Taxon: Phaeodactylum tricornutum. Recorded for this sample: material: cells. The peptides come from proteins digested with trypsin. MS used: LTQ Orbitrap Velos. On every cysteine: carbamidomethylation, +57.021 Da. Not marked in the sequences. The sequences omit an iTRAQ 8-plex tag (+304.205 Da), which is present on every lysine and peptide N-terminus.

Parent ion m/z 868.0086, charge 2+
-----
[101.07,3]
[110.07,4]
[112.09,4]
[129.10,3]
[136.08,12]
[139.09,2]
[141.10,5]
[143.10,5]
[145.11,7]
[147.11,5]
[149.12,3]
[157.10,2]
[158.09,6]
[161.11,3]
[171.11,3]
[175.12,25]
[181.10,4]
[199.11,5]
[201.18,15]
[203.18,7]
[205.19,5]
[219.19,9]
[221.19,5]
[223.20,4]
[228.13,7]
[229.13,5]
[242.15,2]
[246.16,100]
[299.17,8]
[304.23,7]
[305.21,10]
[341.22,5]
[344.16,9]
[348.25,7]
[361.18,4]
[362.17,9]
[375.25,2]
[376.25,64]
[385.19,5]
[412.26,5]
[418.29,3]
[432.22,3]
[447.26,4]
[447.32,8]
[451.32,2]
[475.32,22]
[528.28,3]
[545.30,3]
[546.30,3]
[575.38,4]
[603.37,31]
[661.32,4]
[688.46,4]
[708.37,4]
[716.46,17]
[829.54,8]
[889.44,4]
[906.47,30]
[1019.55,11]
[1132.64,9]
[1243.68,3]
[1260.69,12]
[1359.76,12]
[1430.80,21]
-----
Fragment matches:
  246.16 y2
  376.25 b1
  603.37 b3
  906.47 y8
  175.12 y1
  475.32 b2
  716.46 b4
  1359.76 y12
  136.08 imm(Y)
  1260.69 y11
  1019.55 y9
  305.21 cleaved tag
  344.16 y3-NH3
  1132.64 y10
  362.17 int. PTY
  829.54 b5
  447.32 a2
  228.13 int. VQ
  348.25 a1
  158.09 y1-NH3
  341.22 int. VQL
  199.11 int. PT
  229.13 y2-NH3
  575.38 a3
  889.44 y8-NH3
  688.46 a4
  361.18 y3
  708.37 y6
  661.32 int. PTYLAD
  112.09 imm(R-NH3)
  181.10 int. PT-H2O
  1243.68 y11-NH3
  171.11 int. PT-CO
  545.30 y5
  101.07 imm(Q)
  432.22 y4
  528.28 y5-NH3
  242.15 int. QL
Rank 1: AVQLLPTYLADAR
Estimated probability: 99%
Mods: only the fixed ones
Calculated mass: 1733.9983 Da
Explained intensity: 76%
From protein: Aminotransferase class I/classII large domain-containing protein (PTTT1_LOCUS54659, A0A8J9T849)
Precursor neutral mass: 1734.003 Da